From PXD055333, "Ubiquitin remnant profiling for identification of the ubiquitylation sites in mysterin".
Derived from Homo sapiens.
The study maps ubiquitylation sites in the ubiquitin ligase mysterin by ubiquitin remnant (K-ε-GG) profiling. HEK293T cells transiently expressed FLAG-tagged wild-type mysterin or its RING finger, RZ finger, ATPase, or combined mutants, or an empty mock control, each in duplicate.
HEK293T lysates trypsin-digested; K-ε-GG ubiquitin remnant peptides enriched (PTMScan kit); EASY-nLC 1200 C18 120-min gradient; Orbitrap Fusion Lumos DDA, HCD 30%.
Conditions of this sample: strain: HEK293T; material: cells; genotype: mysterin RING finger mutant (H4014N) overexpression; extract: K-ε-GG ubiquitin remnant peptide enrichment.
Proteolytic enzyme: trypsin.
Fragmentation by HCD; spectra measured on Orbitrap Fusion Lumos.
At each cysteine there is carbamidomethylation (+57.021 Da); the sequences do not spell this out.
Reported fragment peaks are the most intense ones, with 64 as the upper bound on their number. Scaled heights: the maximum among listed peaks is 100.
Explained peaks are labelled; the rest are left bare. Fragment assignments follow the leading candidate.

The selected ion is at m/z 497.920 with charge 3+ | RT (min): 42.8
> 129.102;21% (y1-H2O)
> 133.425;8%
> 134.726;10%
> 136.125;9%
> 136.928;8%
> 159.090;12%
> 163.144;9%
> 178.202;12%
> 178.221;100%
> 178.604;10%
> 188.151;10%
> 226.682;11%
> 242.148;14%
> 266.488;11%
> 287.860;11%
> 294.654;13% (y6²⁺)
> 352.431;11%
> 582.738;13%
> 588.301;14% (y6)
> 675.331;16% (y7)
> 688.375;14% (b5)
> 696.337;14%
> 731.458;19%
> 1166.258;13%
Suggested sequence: K(+114.04)LFGQESGPSAEK
Estimated confidence: 90%
Modified residues: a diglycine remnant of ubiquitin on K1
Elemental formula: C64H102N18O23
Explained intensity: 20%
Backbone bonds with an ion: 3 of 12
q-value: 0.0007
From protein: FUN14 domain-containing protein 2 (FUNDC2, Q9BWH2)
Position in protein: 68-80
Protein's organism: Homo sapiens
Stretches of unproven order: K1-Q5, G8-K13